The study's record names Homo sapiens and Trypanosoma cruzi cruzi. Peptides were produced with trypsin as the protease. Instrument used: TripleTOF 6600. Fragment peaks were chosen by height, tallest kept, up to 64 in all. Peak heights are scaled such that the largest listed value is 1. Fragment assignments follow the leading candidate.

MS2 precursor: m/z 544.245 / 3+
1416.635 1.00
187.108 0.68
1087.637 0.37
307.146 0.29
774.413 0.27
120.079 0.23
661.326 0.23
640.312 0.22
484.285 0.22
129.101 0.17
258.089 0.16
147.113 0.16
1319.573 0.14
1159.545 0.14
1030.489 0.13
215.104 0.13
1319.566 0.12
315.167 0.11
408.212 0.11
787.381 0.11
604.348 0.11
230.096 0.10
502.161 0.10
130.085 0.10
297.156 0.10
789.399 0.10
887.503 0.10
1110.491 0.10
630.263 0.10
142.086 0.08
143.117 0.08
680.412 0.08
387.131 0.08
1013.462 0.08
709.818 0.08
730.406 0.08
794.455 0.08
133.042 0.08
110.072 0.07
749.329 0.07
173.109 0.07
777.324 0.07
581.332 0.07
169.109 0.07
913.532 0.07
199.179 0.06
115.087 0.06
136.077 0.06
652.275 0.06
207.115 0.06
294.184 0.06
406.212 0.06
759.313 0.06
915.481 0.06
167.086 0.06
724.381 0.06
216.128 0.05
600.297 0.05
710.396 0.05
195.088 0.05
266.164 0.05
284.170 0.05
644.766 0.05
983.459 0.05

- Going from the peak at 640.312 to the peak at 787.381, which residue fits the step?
  The spacing of 147.069 matches phenylalanine (F), whose residue mass is 147.068.

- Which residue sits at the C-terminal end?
  K, that is, lysine.

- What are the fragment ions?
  {"147.113": "y1", "307.146": "y2", "406.212": "y3", "640.312": "y5", "787.381": "y6", "915.481": "y7", "1030.489": "y8", "1159.545": "y9", "1319.573": "y10", "1416.635": "y11", "215.104": "b2", "129.101": "y1-H2O", "130.085": "y1-NH3", "1013.462": "y8-NH3", "187.108": "a2", "230.096": "internal-PC[Carbamidomethyl]-CO", "258.089": "internal-PC[Carbamidomethyl]", "387.131": "internal-PC[Carbamidomethyl]E", "502.161": "internal-PC[Carbamidomethyl]ED", "777.324": "internal-PC[Carbamidomethyl]EDKF", "120.079": "imm F", "133.042": "imm C(cam)"}

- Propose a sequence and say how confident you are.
  DVPC[Carbamidomethyl]EDKFSFVC[Carbamidomethyl]K (0.99)

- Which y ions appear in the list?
  y1, y2, y3, y5, y6, y7, y8, y9, y10 and y11.

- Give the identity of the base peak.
  m/z 1416.635: y11, the last 11 residues (PCEDKFSFVCK), charge 1+.

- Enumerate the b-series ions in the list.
  b2.

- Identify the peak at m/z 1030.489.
  That's y8 at m/z 1030.489, in other words the last 8 residues (DKFSFVCK), charge 1+.